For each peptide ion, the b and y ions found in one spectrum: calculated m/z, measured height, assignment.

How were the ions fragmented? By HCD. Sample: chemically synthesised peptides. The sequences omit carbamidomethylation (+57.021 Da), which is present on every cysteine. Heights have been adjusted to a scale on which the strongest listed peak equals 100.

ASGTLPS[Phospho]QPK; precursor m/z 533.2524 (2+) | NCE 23
147.1128 13 y1+
159.0764 21 b2+
216.0979 3 b3+
244.1656 12 y2+
317.1456 27 b4+
375.1833 4 y6++
425.7072 3 y7++
430.2296 45 b5+
454.2179 14 y8++
497.7339 12 y9++
539.2225 5 y4+
636.2753 100 y5+
749.3593 31 y6+
850.4070 11 y7+
907.4285 29 y8+
994.4605 4 y9+

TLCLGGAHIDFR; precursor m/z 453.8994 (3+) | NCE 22
215.1390 16 b2+
322.1874 18 y2+
375.1697 3 b3+
408.2116 1 y7++
436.7223 14 y8++
437.2143 8 y3+
493.2643 18 y9++
550.2984 2 y4+
573.2797 100 y10++
629.8217 5 y11++
687.3573 2 y5+
872.4373 6 y8+

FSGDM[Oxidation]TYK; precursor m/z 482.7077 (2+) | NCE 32
147.1128 26 y1+
235.1077 19 b2+
310.1761 11 y2+
337.1467 3 y5++
409.1735 5 y7++
411.2238 10 y3+
558.2592 10 y4+
673.2861 7 y5+
730.3076 63 y6+
817.3397 100 y7+